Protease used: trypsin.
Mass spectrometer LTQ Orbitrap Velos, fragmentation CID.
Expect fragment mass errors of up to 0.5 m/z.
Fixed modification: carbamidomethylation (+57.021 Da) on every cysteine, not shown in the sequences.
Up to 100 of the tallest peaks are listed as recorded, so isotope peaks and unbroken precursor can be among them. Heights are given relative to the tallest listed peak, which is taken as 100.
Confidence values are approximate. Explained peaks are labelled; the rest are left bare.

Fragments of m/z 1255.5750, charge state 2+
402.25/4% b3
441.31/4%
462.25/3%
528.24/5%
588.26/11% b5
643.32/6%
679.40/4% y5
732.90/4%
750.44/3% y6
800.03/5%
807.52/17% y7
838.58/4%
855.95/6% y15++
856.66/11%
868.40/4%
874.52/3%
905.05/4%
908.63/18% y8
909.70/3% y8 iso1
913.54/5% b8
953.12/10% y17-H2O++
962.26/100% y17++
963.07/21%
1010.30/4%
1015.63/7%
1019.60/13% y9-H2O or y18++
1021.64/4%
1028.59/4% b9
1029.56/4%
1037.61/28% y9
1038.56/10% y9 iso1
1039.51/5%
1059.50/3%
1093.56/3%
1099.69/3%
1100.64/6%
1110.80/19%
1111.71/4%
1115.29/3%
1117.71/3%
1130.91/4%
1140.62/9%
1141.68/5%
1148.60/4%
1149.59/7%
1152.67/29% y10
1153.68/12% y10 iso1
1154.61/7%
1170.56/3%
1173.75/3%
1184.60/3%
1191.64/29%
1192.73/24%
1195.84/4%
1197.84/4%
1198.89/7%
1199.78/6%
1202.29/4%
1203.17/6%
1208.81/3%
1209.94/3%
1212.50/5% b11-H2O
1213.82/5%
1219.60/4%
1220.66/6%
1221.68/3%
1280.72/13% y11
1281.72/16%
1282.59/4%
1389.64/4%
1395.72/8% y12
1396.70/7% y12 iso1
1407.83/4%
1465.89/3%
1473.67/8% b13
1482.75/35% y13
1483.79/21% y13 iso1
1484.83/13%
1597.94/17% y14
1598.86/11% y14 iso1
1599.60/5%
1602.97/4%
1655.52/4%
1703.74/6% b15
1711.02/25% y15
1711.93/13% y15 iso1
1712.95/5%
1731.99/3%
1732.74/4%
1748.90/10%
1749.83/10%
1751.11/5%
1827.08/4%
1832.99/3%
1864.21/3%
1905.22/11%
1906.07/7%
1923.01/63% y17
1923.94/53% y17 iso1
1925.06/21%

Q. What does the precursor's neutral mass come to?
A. Mass (neutral) 2509.135 Da, computed as (m/z − 1.00728) × 2.

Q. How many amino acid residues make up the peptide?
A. The peptide is 22 residues long.

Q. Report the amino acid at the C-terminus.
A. That is arginine (R).

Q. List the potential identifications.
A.
- LCQADPDLDSDKDETGAYLIDR	high